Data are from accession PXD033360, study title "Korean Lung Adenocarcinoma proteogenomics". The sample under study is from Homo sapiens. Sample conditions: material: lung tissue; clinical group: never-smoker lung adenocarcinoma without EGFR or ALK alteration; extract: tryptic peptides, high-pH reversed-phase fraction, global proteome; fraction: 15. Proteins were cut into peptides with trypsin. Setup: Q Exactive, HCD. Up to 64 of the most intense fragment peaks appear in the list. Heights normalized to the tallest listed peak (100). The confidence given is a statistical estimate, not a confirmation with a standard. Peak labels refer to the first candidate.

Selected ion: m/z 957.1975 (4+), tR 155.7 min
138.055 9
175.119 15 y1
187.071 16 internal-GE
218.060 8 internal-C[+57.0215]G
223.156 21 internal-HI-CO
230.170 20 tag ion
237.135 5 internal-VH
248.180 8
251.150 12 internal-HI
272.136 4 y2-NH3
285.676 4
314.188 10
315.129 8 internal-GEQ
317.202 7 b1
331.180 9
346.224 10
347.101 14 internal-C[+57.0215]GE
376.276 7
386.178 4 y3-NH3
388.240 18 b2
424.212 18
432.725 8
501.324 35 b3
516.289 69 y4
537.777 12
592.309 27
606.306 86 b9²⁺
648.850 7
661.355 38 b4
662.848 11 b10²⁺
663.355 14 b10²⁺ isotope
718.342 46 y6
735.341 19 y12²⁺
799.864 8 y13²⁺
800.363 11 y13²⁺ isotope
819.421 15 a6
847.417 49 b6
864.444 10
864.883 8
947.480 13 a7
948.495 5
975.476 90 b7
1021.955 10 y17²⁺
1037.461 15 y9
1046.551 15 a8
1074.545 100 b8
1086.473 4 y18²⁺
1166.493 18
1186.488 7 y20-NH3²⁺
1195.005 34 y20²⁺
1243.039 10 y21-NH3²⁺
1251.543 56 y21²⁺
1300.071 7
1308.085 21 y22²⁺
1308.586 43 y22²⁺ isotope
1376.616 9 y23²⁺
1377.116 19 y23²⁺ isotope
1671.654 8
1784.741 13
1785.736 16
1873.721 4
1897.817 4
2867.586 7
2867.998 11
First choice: [+229.1629]-SALC[+57.0215]GEQVHILGC[+57.0215]EVSEEEFREGFDSDINNR - very strong, 99%
Calculated mass: 3824.7573 Da | Mass error: +0.9 ppm | Intensity explained: 81% | Backbone bonds with an ion: 18 of 30 | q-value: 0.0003 | From protein: Elongator complex protein 5 (ELP5, Q8TE02) | Species: Homo sapiens